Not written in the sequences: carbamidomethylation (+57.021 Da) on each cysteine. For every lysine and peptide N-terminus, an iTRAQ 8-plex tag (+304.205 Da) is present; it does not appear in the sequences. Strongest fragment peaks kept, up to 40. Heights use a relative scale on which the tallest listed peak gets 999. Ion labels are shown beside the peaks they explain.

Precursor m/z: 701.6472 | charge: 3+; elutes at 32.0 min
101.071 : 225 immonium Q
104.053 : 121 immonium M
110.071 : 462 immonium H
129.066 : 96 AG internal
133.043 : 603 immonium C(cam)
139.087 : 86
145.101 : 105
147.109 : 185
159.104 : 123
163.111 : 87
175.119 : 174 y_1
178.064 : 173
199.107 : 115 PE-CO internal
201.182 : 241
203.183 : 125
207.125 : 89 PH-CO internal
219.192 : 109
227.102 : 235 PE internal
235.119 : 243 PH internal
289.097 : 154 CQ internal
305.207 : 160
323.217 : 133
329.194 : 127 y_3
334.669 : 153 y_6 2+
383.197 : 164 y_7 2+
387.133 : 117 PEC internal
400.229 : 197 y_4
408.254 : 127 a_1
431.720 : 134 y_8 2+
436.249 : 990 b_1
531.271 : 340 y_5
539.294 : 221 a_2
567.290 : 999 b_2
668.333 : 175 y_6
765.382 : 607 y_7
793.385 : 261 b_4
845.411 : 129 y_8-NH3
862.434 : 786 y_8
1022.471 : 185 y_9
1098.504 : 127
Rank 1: MMPECQCPPHMAGPR
Est. probability: 0.99
PTMs: only the fixed ones
Elemental formula: C79[13C]7H139N26[15N]O24S5
Explained intensity: 83%
Cleavages seen: 11 of 14
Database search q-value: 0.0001
Residues whose order the peaks leave open: P3-E4, C5-Q6, G13-P14

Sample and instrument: Sample origin: Capra hircus. Sample details: strain: Anhui white goat; material: ovary; itraq mix: prepubertal and pubertal ovaries. Peptides were generated by digestion with trypsin. Instrument: Q Exactive HF.